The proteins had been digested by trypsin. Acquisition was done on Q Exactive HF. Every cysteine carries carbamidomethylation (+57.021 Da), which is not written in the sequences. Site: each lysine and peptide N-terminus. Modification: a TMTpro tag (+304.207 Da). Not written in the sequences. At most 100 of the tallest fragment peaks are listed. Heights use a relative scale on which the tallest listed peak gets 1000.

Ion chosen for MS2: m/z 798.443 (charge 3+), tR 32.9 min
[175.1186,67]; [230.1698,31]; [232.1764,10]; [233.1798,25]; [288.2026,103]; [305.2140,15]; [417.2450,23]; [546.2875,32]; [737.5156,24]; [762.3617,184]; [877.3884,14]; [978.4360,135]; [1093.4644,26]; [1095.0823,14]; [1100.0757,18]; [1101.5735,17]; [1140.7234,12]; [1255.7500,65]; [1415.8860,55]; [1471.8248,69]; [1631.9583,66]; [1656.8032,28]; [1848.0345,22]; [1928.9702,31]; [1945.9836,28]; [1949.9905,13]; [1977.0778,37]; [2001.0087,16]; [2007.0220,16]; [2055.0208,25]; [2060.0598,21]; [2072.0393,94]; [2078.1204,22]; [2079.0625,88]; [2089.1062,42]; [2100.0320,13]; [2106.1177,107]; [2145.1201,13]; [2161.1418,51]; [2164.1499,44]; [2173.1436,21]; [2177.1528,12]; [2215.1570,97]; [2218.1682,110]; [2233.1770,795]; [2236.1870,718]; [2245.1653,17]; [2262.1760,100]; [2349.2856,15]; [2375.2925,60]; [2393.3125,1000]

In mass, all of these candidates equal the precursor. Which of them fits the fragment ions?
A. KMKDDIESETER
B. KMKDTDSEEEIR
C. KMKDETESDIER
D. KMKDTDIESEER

Answer: B
Matched ions (b and y): 6 for A, 15 for B, 8 for C and 9 for D.

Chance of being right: 99%
Peaks accounted for:
175.1186 y_1
288.2026 y_2
305.2140 tag ion
417.2450 y_3
546.2875 y_4
737.5156 b_1
762.3617 y_6
877.3884 y_7
978.4360 y_8
1093.4644 y_9
1415.8860 b_4
1631.9583 b_6
1656.8032 y_11
1848.0345 b_8
1977.0778 b_9
2078.1204 a_10
2089.1062 b_10-NH3
2106.1177 b_10
2393.3125 prec